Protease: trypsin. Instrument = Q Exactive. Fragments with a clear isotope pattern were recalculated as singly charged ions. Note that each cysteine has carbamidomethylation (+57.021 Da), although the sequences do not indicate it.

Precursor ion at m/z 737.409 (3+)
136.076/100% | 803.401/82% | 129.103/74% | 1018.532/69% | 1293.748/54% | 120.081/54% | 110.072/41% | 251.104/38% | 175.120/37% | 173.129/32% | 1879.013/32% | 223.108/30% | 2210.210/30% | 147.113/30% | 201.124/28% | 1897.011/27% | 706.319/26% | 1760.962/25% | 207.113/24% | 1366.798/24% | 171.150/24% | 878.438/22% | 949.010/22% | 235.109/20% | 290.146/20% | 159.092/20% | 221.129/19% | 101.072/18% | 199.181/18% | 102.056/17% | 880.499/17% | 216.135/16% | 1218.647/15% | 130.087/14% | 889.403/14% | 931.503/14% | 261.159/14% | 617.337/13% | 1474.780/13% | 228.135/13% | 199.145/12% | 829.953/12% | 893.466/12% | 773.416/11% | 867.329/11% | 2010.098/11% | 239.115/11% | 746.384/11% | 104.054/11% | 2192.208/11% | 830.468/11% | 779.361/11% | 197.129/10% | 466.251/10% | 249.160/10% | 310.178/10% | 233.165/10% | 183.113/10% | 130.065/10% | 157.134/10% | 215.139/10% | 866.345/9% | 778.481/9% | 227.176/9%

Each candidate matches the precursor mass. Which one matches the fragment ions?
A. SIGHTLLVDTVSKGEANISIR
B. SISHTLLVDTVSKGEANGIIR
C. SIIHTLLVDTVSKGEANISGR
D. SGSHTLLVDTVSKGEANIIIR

Answer: C

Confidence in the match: 99%
Ion assignments: 102.056 = Imm-E, 110.072 = Imm-H, 173.129 = a2, 175.120 = y1, 183.113 = b2-H2O, 201.124 = b2, 466.251 = y9++, 617.337 = y6, 746.384 = y7, 773.416 = y15++, 778.481 = b7, 803.401 = y8, 829.953 = y16++, 931.503 = y9, 949.010 = y18++, 1018.532 = y10, 1218.647 = y12, 1760.962 = b17-H2O, 1879.013 = y18-H2O, 1897.011 = y18, 2010.098 = y19, 2210.210 = precursor